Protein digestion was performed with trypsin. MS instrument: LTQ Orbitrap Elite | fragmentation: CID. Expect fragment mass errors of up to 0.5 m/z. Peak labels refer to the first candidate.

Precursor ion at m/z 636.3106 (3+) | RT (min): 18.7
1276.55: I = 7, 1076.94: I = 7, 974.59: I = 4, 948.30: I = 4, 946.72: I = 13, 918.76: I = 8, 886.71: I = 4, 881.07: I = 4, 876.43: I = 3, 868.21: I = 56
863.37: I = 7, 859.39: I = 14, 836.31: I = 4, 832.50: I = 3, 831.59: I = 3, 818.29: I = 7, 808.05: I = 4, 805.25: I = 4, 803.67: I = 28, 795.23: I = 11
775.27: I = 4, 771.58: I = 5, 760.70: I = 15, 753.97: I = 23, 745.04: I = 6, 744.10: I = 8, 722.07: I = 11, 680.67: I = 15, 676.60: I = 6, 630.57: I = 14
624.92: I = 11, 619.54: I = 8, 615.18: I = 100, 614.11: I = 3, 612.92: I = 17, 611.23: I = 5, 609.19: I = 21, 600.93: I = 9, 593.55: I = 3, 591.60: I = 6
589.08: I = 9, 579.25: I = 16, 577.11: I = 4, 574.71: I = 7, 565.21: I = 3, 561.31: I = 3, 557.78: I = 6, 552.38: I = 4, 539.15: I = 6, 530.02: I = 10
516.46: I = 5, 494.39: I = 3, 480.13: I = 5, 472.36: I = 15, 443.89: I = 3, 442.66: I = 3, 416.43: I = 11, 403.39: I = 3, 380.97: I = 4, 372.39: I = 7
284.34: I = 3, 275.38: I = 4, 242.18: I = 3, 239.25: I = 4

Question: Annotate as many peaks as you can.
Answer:
- y2, 275.38
- y3, 403.39
- y4, 516.46
- y6, 760.70
- y6++, 380.97
- y7, 831.59
- y7++, 416.43
- y8, 946.72
- y11++, 680.67
- y12++, 753.97
- y13++, 803.67
- y14++, 868.21
- y14+++, 579.25
- y15++, 918.76
- y15+++, 612.92
- b7, 832.50
- b10++, 574.71
- b15++, 881.07
- y14-H2O++, 859.39
- b3-H2O, 284.34
- b8-H2O++, 472.36

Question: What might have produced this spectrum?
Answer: ATEVM(+15.99)RQEDAEDLQKK, secure

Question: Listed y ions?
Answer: y2, y3, y4, y6, y7, y8, y11, y12, y13, y14 and y15.

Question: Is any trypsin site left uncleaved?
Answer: 2, on the C-terminal side of R6 and K15.